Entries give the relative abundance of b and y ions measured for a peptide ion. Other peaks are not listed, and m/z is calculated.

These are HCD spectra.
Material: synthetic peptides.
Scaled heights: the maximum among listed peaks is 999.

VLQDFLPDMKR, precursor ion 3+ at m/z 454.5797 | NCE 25
1021.514   87 <y8>
906.487   91 <y7>
759.418   105 <y6>
716.398   11 <b6>
646.334   999 <y5>
631.832   365 <y10^2>
603.314   45 <b5>
575.290   677 <y9^2>
549.281   40 <y4>
511.260   245 <y8^2>
456.245   29 <b4>
453.747   89 <y7^2>
434.254   92 <y3>
380.213   78 <y6^2>
341.218   39 <b3>
323.671   343 <y5^2>
303.214   21 <y2>
217.631   80 <y3^2>
213.160   263 <b2>
175.119   88 <y1>

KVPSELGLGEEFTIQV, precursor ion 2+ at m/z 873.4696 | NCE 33
1500.794   61 <b14>
1387.710   144 <b13>
1286.663   132 <b12>
1139.594   277 <b11>
1010.552   173 <b10>
881.509   63 <b9>
824.488   201 <b8>
750.901   31 <b14^2>
711.404   82 <b7>
694.359   140 <b13^2>
654.382   157 <b6>
643.835   35 <b12^2>
570.301   74 <b11^2>
541.298   80 <b5>
460.277   39 <y4>
359.229   167 <y3>
325.223   31 <b3>
246.145   999 <y2>
228.171   311 <b2>
118.086   130 <y1>

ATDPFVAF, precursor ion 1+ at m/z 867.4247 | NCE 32
702.346   251 <b7>
631.309   999 <b6>
580.313   317 <y5>
532.240   847 <b5>
385.172   633 <b4>
336.192   88 <y3>
288.119   388 <b3>
237.123   121 <y2>
173.092   53 <b2>
166.086   127 <y1>

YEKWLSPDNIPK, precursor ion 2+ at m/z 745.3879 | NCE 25
1326.705   11 <y11>
1246.610   429 <b10>
1197.663   136 <y10>
1133.526   63 <b9>
1069.568   904 <y9>
1019.483   81 <b8>
883.488   831 <y8>
807.404   243 <b6>
770.404   962 <y7>
720.372   474 <b5>
683.372   489 <y6>
672.335   17 <b11^2>
663.856   131 <y11^2>
623.809   37 <b10^2>
607.287   499 <b4>
599.335   953 <y10^2>
586.320   11 <y5>
567.267   15 <b9^2>
535.287   10 <y9^2>
471.293   187 <y4>
421.208   277 <b3>
357.250   51 <y3>
293.113   224 <b2>
244.166   999 <y2>
147.113   53 <y1>

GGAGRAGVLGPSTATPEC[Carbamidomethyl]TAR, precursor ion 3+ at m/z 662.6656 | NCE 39
1247.568   16 <y12>
1190.547   23 <y11>
1152.612   17 <b14>
1093.494   112 <y10>
1081.575   17 <b13>
1006.462   123 <y9>
980.527   28 <b12>
906.439   75 <b20^2>
905.415   229 <y8>
834.377   277 <y7>
796.442   676 <b10>
739.421   356 <b9>
733.330   999 <y6>
636.277   165 <y5>
627.333   54 <b15^2>
626.337   283 <b8>
527.268   75 <b7>
507.234   232 <y4>
470.247   26 <b6>
447.251   14 <b11^2>
417.692   17 <y7^2>
399.210   65 <b5>
367.169   161 <y6^2>
347.204   59 <y3>
246.156   24 <y2>
243.109   15 <b4>
186.087   16 <b3>
175.119   149 <y1>
115.050   12 <b2>

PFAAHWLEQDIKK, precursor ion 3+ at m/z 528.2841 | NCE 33
1195.553   196 <b10>
1059.583   436 <y8>
952.468   82 <b8>
873.504   636 <y7>
760.420   775 <y6>
743.396   999 <y12^2>
710.341   197 <b6>
669.862   761 <y11^2>
634.343   77 <y10^2>
631.377   217 <y5>
598.825   343 <y9^2>
598.280   333 <b10^2>
524.262   782 <b5>
476.737   74 <b8^2>
412.216   73 <b7^2>
388.292   365 <y3>
387.203   82 <b4>
355.674   389 <b6^2>
316.166   183 <b3>
275.208   404 <y2>
262.634   87 <b5^2>
245.128   237 <b2>
147.113   486 <y1>

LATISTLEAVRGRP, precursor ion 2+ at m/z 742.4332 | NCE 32
1299.738   40 <y12>
1198.690   45 <y11>
1155.673   104 <b11>
1085.606   256 <y10>
999.572   42 <b10>
998.574   97 <y9>
897.526   68 <y8>
784.442   108 <y7>
685.891   223 <y13^2>
684.902   999 <b13^2>
655.400   230 <y6>
650.373   470 <y12^2>
599.849   143 <y11^2>
587.340   40 <b6>
543.307   96 <y10^2>
499.791   75 <y9^2>
486.292   51 <b5>
485.294   32 <y4>
449.267   33 <y8^2>
399.260   80 <b4>
392.725   25 <y7^2>
329.193   250 <y3>
286.176   683 <b3>
185.128   343 <b2>
116.071   89 <y1>

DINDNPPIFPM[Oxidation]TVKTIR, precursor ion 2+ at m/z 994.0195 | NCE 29
1644.878   14 <y14>
1529.851   33 <y13>
1415.808   235 <y12>
1318.755   230 <y11>
1221.702   108 <y10>
1108.618   135 <y9>
1026.489   25 <b9>
936.506   29 <y16^2>
879.964   45 <y15^2>
879.421   18 <b8>
765.429   115 <y13^2>
717.462   12 <y6>
708.408   999 <y12^2>
669.284   26 <b6>
659.881   60 <y11^2>
616.414   12 <y5>
611.355   13 <y10^2>
572.231   77 <b5>
554.813   16 <y9^2>
517.346   46 <y4>
481.279   21 <y8^2>
389.251   45 <y3>
343.161   28 <b3>
288.203   19 <y2>
229.118   57 <b2>
175.119   51 <y1>

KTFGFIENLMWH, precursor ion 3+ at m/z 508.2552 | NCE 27
942.450   31 <y7>
937.478   142 <b8>
829.366   191 <y6>
823.435   140 <b7>
700.324   357 <y5>
694.392   430 <b6>
586.281   166 <y4>
581.308   999 <b5>
525.785   30 <b9^2>
473.197   499 <y3>
471.729   34 <y7^2>
434.240   104 <b4>
350.665   26 <y5^2>
342.156   375 <y2>
293.644   45 <y4^2>
237.102   28 <y3^2>
156.077   617 <y1>